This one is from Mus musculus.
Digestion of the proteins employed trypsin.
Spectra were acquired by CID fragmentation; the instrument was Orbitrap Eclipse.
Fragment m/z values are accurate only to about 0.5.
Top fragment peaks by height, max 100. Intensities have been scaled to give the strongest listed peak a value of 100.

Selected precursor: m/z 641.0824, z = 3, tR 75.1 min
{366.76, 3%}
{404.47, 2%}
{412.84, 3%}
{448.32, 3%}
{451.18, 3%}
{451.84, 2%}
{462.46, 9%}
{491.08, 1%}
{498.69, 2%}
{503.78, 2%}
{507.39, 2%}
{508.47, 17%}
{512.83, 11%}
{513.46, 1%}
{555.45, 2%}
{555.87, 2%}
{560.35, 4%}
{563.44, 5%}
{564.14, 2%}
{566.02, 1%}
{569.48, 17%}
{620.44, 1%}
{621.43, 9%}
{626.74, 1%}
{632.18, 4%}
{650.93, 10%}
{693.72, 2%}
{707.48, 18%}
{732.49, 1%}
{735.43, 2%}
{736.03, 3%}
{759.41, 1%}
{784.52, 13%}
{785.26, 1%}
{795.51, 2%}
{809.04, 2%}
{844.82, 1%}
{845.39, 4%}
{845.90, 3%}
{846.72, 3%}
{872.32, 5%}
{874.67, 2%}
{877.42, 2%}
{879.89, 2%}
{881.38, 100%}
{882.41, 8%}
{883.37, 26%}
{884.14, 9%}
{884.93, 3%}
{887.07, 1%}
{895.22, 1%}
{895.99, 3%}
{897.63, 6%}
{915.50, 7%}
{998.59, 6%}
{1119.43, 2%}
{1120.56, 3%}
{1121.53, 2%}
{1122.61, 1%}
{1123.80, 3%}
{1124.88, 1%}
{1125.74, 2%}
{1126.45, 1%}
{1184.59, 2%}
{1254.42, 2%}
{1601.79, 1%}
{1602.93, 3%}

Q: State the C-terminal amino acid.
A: Lysine, written K.

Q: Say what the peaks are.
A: y2 508.47; y3 621.43; y4 784.52; y5 897.63; y6 998.59; y8 1184.59; b2^2 412.84; b3^2 462.46; b4^2 512.83; b5^2 569.48; b6^2 650.93; b7^2 707.48; b8^2 736.03; b5-H2O^2 560.35

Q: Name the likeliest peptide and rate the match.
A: {"[TMTpro]-K[TMTpro]SVTIYLGK[TMTpro]": 0.99}

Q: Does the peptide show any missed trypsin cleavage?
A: 1 missed, following K1.

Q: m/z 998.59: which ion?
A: Ion: y6. m/z: 998.59. Corresponds to the last 6 residues (TIYLGK), charge 1+.

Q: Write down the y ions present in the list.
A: y2, y3, y4, y5, y6 and y8.